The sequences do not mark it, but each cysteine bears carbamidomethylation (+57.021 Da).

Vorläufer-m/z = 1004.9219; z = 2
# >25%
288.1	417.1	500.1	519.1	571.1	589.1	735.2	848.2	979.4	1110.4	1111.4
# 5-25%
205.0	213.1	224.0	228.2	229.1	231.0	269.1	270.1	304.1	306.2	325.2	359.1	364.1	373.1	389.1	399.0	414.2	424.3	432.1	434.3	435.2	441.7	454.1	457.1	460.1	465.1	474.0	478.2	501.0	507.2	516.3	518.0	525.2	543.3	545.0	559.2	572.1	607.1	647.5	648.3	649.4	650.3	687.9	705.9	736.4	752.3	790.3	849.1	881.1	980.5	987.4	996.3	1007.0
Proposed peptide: ETGM(ox)TAYEMMLSESQER (confident)
Modifications: oxidation on M4
Monoisotopic mass: 2007.8224 Da
Precursor error: +3.4 ppm
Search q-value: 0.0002
Measured neutral mass: 2007.829 Da
Order taken from the database: E1-T2, T5-A6, Y7-E8, E16-R17
Ions assigned: b2-H2O = 213.1; b2 = 231.0; b3-H2O = 270.1; b3 = 288.1; y2 = 304.1; y3-H2O = 414.2; b4-H2O = 417.1; y3 = 432.1; b4 = 435.2; y4 = 519.1; b6-H2O = 589.1; b6 = 607.1; y5 = 648.3; y5 13C = 649.4; y6 = 735.2; y6 13C = 736.4; b7-H2O = 752.3; y7 = 848.2; y7 13C = 849.1; y8 = 979.4; y8 13C = 980.5; y9 = 1110.4; y9 13C = 1111.4

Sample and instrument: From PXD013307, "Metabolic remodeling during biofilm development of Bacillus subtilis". The sample was obtained from Bacillus subtilis subsp. subtilis NCIB 3610 = ATCC 6051 = DSM 10. Conditions of this sample: strain: NCIB 3610; material: pellicle biofilm cells; time: 28 h. Protein digestion was performed with trypsin. Fragmentation mode: HCD. Low-resolution MS/MS; allow 0.5 m/z on fragment masses.